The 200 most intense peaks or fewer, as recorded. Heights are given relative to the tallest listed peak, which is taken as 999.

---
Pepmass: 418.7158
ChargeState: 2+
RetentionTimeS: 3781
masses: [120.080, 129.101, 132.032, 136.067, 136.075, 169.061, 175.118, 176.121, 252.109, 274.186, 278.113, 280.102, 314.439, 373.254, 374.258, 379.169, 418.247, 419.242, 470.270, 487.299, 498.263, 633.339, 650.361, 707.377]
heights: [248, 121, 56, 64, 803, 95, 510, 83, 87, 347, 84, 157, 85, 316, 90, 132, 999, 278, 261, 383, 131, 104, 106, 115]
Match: EGYNVVR
Probability: 99%
Mods: none | Calculated mass: 835.4188 Da | Precursor error: -2.1 ppm | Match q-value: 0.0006 | Protein: Nucleoside diphosphate kinase, mitochondrial (NME4, O00746) | Residues: 112-118 | Taxon: Homo sapiens | Measured neutral mass: 835.417 Da | Stretches of unproven order: none
Fragment assignments:
Imm-Y	136.075
b2-H2O	169.061
y1	175.118
y1 isotope	176.121
y2	274.186
int. YN	278.113
y3	373.254
y3 isotope	374.258
y4-NH3	470.270
y4	487.299
y5-NH3	633.339
y5	650.361
y6	707.377

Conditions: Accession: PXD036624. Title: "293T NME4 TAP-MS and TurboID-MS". Sample origin: Homo sapiens. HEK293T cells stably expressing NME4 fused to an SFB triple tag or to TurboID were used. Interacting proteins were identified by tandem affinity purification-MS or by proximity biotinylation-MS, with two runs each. Sample details: strain: HEK293T; material: cells; treatment: bait: NME4. Digestion: trypsin. Which instrument and fragmentation? Q Exactive HF and HCD.